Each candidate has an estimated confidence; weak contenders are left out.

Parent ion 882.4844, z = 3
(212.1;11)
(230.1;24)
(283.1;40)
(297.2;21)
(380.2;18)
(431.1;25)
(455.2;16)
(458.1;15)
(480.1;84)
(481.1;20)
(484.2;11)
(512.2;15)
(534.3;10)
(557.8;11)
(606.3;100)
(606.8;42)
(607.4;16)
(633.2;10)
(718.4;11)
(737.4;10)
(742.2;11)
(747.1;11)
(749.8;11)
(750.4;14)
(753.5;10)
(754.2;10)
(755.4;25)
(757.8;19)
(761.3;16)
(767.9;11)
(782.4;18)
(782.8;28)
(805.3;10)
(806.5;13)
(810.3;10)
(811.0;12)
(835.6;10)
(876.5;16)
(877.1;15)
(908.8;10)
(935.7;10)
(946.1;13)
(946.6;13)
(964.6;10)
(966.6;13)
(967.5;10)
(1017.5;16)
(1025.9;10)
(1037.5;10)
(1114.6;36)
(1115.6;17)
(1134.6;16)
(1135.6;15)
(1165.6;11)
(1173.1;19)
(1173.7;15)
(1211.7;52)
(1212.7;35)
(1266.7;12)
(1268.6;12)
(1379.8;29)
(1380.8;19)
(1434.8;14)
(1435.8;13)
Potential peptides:
1. AASAPAKGTPGKGATPAPPGKAGAVASQTK, probability 0.99
Mods: none
Intensity explained: 51%
Bonds covered: 13 of 29
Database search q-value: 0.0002
Protein: Treacle protein (TCOF1, Q13428)
Species: Homo sapiens
Stretches of unproven order: A1-S3, A6-T9, P10-K12, G13-A14, P16-A17, G20-A22, G23-A24, A26-K30
What each peak is: 212.1 -> b3-H2O, 230.1 -> b3, 283.1 -> b4-H2O, 380.2 -> b5-H2O, 534.3 -> y5, 557.8 -> y12^2, 606.3 -> y13^2, 633.2 -> y6, 718.4 -> b17^2, 737.4 -> b9-H2O, 750.4 -> y25^3, 755.4 -> b9, 761.3 -> y8, 876.5 -> precursor-H2O^3, 946.1 -> y21^2, 1017.5 -> y11, 1037.5 -> b12, 1114.6 -> y12, 1115.6 -> y12+i, 1165.6 -> b14, 1173.1 -> y26^2, 1211.7 -> y13, 1212.7 -> y13+i, 1266.7 -> b15, 1379.8 -> y15, 1380.8 -> y15+i, 1434.8 -> b17, 1435.8 -> b17+i

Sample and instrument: Organism of origin: Homo sapiens. Sample conditions: strain: HEK293A; material: cells; genotype: co-transfected NTD-RRP1B and CTD-PP1g split TurboID; treatment: biotin labeling; time: 4 h biotin labeling; extract: streptavidin affinity purification, on-bead digestion. The proteins underwent trypsin digestion. The peptide ions were fragmented by HCD; the mass spectrometer was LTQ Orbitrap. Fragment m/z values are accurate only to about 0.5.